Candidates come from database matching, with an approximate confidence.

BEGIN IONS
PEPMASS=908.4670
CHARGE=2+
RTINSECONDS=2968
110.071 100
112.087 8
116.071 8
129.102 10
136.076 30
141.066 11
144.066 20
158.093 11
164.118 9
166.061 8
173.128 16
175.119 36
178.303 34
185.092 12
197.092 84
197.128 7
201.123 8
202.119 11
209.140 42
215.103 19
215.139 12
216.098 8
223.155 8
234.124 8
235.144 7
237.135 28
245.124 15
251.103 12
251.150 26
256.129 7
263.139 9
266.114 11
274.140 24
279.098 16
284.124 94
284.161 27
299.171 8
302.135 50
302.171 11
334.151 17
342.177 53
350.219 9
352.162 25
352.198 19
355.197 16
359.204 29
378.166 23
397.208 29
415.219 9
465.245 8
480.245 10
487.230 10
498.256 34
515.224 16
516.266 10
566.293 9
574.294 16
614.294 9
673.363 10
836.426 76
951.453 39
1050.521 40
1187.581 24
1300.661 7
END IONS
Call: (ac)-TASLTLHVDYVSQPSR, 0.99
Modifications: acetylation on the N-terminus
Chemical formula: C79H126N22O27
Calculated monoisotopic mass: 1814.9163 Da
Mass error: +1.7 ppm
Intensity explained: 87%
Bond coverage: 13 of 15
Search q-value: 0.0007
Protein: Uncharacterized protein (O3P69_005677, A0AAW0U6N3)
Organism: Scylla paramamosain
Neutral mass: 1814.919 Da
Order not fixed by the main ion series: S12-Q13, P14-S15
Peak identities: 175.119 [y1], 359.204 [y3], 574.294 [y5], 673.363 [y6], 836.426 [y7], 951.453 [y8], 1050.521 [y9], 1187.581 [y10], 1300.661 [y11], 144.066 [b1], 215.103 [b2], 302.135 [b3], 415.219 [b4], 516.266 [b5], 158.093 [y1-NH3], 245.124 [y2-NH3], 342.177 [y3-NH3], 197.092 [b2-H2O], 284.124 [b3-H2O], 397.208 [b4-H2O], 498.256 [b5-H2O], 116.071 [a1], 274.140 [a3], 173.128 [int SL-CO], 185.092 [int PS], 197.128 [int LT-H2O], 201.123 [int SL], 209.140 [int HV-CO], 215.139 [int LT], 216.098 [int SQ], 223.155 [int LH-CO], 235.144 [int YV-CO], 237.135 [int HV], 251.103 [int DY-CO], 251.150 [int LH], 263.139 [int YV], 279.098 [int DY], 284.161 [int SLT-H2O], 302.171 [int SLT], 350.219 [int LHV], 352.162 [int HVD], 352.198 [int TLH], 378.166 [int VDY], 465.245 [int LHVD], 515.224 [int HVDY], 110.071 [imm(H)], 112.087 [imm(R-NH3)], 136.076 [imm(Y)]

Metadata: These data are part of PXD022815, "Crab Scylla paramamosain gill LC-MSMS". Sample from Scylla paramamosain. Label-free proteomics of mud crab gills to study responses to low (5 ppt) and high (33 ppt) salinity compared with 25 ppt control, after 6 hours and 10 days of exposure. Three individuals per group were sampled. The digesting enzyme was trypsin. Acquired on Orbitrap Fusion Lumos with HCD.